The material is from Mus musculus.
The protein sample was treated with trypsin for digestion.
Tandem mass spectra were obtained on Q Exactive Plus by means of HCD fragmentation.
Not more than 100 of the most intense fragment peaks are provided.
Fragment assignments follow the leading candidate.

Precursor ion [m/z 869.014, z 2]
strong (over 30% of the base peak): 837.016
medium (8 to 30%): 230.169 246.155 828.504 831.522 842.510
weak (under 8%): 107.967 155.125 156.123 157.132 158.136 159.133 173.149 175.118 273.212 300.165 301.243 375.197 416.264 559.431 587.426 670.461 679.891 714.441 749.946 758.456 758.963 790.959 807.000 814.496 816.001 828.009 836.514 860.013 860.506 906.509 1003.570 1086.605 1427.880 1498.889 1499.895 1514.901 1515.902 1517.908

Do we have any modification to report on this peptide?
Yes, this peptide has a TMT 6/10/11-plex tag on the N-terminus, a TMT 6/10/11-plex tag on K1, oxidation on M2 and a TMT 6/10/11-plex tag on K5.

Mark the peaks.
175.118 → y1
246.155 → y2
375.197 → y3
831.522 → y5
416.264 → y5²⁺
1003.570 → y7
587.426 → b1
906.509 → b4
814.496 → y5-NH3
1086.605 → y8-CH4SO
670.461 → b2-CH4SO
842.510 → b4-CH4SO
1427.880 → b7-CH4SO
559.431 → a1
837.016 → prec-CH4SO²⁺
860.013 → prec-H2O²⁺
860.506 → prec-NH3²⁺
230.169 → cleaved tag

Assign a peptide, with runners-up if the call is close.
[TMT6plex]-K[TMT6plex]M[Oxidation]GDK[TMT6plex]VEAR
Confidence: 99%
Runners-up: none

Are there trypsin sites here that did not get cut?
2 found, after K1 and K5.

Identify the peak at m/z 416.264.
The peak at m/z 416.264 is the ion y5²⁺, which here means the last 5 residues (KVEAR), charge 2+.